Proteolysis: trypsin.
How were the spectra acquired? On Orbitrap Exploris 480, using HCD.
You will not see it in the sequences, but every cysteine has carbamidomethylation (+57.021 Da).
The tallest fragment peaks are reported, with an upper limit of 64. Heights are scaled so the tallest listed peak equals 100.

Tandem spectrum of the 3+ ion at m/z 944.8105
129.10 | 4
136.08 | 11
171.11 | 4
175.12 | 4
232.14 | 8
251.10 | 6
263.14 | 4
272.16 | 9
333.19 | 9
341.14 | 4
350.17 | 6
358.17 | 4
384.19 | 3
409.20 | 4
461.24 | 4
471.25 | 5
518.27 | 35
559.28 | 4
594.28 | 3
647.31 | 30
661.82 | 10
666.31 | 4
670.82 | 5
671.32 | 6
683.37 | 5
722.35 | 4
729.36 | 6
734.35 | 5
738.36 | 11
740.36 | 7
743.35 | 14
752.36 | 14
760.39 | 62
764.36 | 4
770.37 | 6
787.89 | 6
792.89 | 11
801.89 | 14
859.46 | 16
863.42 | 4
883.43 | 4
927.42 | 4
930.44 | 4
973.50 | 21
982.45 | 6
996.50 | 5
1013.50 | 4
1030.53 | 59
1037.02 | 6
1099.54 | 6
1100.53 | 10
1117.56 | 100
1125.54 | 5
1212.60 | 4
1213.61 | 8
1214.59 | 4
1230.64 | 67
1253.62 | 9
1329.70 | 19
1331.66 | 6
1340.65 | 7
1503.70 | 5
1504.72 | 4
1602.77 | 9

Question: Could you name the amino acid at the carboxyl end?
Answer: Arginine, i.e. R.

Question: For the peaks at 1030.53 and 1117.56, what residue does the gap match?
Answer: Subtraction gives 87.03, which matches the residue mass of serine (S) (87.03).

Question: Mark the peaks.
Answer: 175.12 -> y1 +R, 232.14 -> y2 +G, 333.19 -> y3 +T, 461.24 -> y4 +Q, 518.27 -> y5 +G, 647.31 -> y6 +E, 760.39 -> y7 +L, 859.46 -> y8 +V, 973.50 -> y9 +N, 1030.53 -> y10 +G, 1117.56 -> y11 +S, 559.28 -> y11 2+, 1230.64 -> y12 +I, 1329.70 -> y13 +V, 1331.66 -> y25 2+, 171.11 -> b2 +LG, 272.16 -> b3 +T, 740.36 -> b7, 996.50 -> b9 +KQ, 1125.54 -> b10 +E, 1253.62 -> b12 +GA, 1340.65 -> b13 +S, 670.82 -> b13 2+, 1503.70 -> b14 +Y, 752.36 -> b14 2+, 1602.77 -> b15 +V, 801.89 -> b15 2+, 1037.02 -> b20 2+, 1013.50 -> y10-NH3, 1099.54 -> y11-H2O, 1100.53 -> y11-NH3, 1213.61 -> y12-NH3, 594.28 -> b6-H2O, 722.35 -> b7-H2O, 661.82 -> b13-H2O 2+, 743.35 -> b14-H2O 2+, 792.89 -> b15-H2O 2+, 251.10 -> internal-SY, 263.14 -> internal-YV, 341.14 -> internal-PDQ, 350.17 -> internal-SYV, 358.17 -> internal-SGNV, 136.08 -> Imm-Y, 671.32 -> b13 2+ isotope

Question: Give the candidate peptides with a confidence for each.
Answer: LGTPDQQKQEGASYVISGNVLEGQTGR
Est. probability: 99%

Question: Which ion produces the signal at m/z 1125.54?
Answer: The ion at m/z 1125.54 is b10, corresponding to the first 10 residues (LGTPDQQKQE), charge 1+.

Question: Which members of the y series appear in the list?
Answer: y1, y2, y3, y4, y5, y6, y7, y8, y9, y10, y11, y12, y13 and y25.

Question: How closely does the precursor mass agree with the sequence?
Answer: Error +1.7 ppm vs. calculated m/z 944.8089.